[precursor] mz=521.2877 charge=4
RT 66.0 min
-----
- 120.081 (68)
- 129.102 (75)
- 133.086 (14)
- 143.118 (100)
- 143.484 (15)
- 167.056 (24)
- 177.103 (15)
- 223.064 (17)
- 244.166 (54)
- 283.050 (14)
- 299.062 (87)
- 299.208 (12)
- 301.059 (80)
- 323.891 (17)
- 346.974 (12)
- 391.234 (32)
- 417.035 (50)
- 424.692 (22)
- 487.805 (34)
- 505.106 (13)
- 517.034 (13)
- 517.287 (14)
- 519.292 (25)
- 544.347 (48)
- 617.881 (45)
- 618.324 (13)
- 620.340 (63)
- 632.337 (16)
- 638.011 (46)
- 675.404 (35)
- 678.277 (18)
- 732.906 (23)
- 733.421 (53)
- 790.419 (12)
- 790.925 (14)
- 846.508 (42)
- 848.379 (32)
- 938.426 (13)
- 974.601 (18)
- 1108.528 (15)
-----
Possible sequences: {"IK(cam)GFDDDFIKLLTQFPK": "80%"}
Annotation: 120.08 = immonium F, 129.10 = y1-H2O, 244.17 = y2, 299.21 = b2, 391.23 = y3, 424.69 = b7++, 487.81 = y8++, 517.03 = precursor-NH3++++, 517.29 = precursor-NH3++++ isotope, 519.29 = y4, 544.35 = y9++, 617.88 = y10++, 618.32 = b5, 620.34 = y5, 732.91 = y12++, 733.42 = y6, 790.42 = y13++, 790.93 = y13++ isotope, 846.51 = y7, 848.38 = b7, 974.60 = y8, 1108.53 = b9

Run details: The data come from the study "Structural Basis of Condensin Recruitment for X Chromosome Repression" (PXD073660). Source species: Caenorhabditis elegans. The sample: treatment: BS3 cross-linking; dose: 0.5 mM BS3; extract: in-gel trypsin digest of cross-linked bands. The proteins had been digested by trypsin. Which instrument? Orbitrap Ascend.